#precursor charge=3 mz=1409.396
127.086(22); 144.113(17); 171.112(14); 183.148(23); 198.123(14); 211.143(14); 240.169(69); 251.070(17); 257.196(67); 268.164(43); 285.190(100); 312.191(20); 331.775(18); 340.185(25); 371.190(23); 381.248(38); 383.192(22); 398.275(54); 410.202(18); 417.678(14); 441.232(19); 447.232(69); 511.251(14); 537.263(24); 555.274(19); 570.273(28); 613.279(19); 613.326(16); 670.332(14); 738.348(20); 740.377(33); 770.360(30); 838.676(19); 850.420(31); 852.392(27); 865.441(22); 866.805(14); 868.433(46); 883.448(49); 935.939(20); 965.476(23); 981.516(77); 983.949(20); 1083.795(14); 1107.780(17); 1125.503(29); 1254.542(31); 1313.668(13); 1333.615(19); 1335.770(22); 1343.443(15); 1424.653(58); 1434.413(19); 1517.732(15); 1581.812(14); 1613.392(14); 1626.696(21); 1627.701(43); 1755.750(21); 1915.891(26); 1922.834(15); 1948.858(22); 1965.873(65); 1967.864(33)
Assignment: [Carbamyl]-KIIPTLEEGLQLPSPTATSQLPLESDAVEC[Carbamidomethyl]LNYQHYK 85%
Formula: C187H297N47O62S; Monoisotopic mass: 4225.1253 Da; Bonds covered: 12 of 36; Taxon: Homo sapiens; Observed mass: 4225.166 Da; Order taken from the database: K1-I2, P4-L21, P22-L23, S25-D26, A27-V28, Y33-Q34, H35-K37
Ions assigned:
127.086(22) ?; 144.113(17) a1; 171.112(14) int. GL; 183.148(23) int. IP-CO; 198.123(14) ?; 211.143(14) int. IP; 240.169(69) ?; 251.070(17) ?; 257.196(67) a2; 268.164(43) b2-NH3; 285.190(100) b2; 312.191(20) int. IPT; 331.775(18) ?; 340.185(25) int. PLE; 371.190(23) int. PTAT; 381.248(38) b3-NH3; 383.192(22) int. PSPT; 398.275(54) b3; 410.202(18) ?; 417.678(14) ?; 441.232(19) int. PTLE; 447.232(69) y3; 511.251(14) ?; 537.263(24) ?; 555.274(19) int. PSPTAT; 570.273(28) int. PTLEE; 613.279(19) int. PLESDA; 613.326(16) ?; 670.332(14) ?; 738.348(20) y5; 740.377(33) ?; 770.360(30) ?; 838.676(19) ?; 850.420(31) ?; 852.392(27) y6; 865.441(22) ?; 866.805(14) ?; 868.433(46) ?; 883.448(49) ?; 935.939(20) ?; 965.476(23) y7; 981.516(77) ?; 983.949(20) ?; 1083.795(14) ?; 1107.780(17) ?; 1125.503(29) y8; 1254.542(31) y9; 1313.668(13) ?; 1333.615(19) ?; 1335.770(22) ?; 1343.443(15) ?; 1424.653(58) y11; 1434.413(19) ?; 1517.732(15) ?; 1581.812(14) ?; 1613.392(14) ?; 1626.696(21) y13; 1627.701(43) ?; 1755.750(21) y14; 1915.891(26) ?; 1922.834(15) ?; 1948.858(22) y16-NH3; 1965.873(65) y16; 1967.864(33) ?

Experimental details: Organism(s): Homo sapiens. Experimental condition: clinical group: histologically normal; time: fetal; material: testis; extract: basic reversed-phase peptide fractionation; method: basic reversed-phase fractionation, LTQ Orbitrap Elite; fraction: 24. The proteins were cleaved with trypsin. How were the ions fragmented? By HCD.